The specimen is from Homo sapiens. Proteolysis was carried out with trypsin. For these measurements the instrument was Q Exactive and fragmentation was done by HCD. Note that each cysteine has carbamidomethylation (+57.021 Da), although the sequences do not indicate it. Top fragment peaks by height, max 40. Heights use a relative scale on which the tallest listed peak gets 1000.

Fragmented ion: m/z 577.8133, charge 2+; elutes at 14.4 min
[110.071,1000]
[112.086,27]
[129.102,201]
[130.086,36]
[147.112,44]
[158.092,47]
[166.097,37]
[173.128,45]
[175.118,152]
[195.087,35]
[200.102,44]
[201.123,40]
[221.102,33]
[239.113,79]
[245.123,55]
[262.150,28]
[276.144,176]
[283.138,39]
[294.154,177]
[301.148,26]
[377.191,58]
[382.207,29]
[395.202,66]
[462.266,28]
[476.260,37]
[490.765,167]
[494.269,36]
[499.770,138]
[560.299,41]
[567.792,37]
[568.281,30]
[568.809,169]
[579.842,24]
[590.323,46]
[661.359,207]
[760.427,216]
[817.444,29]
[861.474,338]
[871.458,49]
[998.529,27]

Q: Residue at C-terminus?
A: The residue is arginine (R).

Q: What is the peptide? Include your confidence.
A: GVHTVAQTVSR [firm]

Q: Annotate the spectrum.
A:
ion	m/z
imm. H	110.071
imm. R-NH3	112.086
a2	129.102
y1-NH3	158.092
internal-TV-CO	173.128
y1	175.118
internal-AQ	200.102
internal-TV	201.123
internal-HT-H2O	221.102
internal-HT	239.113
y2-NH3	245.123
y2	262.150
b3-H2O	276.144
internal-AQT-H2O	283.138
b3	294.154
internal-AQT	301.148
b4-H2O	377.191
b4	395.202
y4	462.266
b5-H2O	476.260
b5	494.269
y9²⁺	499.770
precursor-H2O²⁺	568.809
y5	590.323
y6	661.359
y7	760.427
y8	861.474
y9	998.529

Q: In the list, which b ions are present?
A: b3, b4 and b5.